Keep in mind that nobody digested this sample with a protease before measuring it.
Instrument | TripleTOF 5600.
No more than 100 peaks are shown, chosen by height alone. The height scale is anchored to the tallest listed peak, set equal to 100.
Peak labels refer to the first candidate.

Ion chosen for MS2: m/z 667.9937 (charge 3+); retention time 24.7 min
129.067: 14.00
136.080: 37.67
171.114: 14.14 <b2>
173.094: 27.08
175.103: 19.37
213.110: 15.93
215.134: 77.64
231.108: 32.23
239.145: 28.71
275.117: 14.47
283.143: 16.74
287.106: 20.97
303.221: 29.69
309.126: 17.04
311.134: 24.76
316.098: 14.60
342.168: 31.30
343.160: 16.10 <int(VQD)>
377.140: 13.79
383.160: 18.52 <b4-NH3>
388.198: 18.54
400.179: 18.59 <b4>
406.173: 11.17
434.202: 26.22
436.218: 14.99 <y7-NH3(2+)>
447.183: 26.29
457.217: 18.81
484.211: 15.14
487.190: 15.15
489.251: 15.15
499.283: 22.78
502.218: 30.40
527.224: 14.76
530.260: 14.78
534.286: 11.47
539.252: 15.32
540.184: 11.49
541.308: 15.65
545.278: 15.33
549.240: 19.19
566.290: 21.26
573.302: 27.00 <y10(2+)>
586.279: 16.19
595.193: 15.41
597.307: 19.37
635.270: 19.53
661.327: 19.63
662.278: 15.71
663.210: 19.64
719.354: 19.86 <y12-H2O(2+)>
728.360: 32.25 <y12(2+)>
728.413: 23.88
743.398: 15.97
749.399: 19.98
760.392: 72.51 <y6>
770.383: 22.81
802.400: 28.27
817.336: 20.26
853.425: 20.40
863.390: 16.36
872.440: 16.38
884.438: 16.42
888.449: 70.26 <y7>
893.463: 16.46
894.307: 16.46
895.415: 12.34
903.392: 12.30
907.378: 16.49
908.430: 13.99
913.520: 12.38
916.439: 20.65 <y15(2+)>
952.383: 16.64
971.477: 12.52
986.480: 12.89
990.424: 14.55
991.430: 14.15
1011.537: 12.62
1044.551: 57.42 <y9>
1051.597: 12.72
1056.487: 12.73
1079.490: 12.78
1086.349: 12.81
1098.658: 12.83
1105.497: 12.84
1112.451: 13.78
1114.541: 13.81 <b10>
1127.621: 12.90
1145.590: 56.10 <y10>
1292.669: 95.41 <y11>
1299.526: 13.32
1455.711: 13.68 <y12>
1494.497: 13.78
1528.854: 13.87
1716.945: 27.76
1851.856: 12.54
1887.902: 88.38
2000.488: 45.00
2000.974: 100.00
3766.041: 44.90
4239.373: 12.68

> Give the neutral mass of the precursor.
Computed: 2000.959 Da. Method: (m/z − 1.00728) × 3.

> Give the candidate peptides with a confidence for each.
LGDNFYFTGVQDINDKR
Match confidence: 99%

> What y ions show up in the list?
y6, y7, y9, y10, y11, y12 and y15.

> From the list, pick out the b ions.
b2, b4 and b10.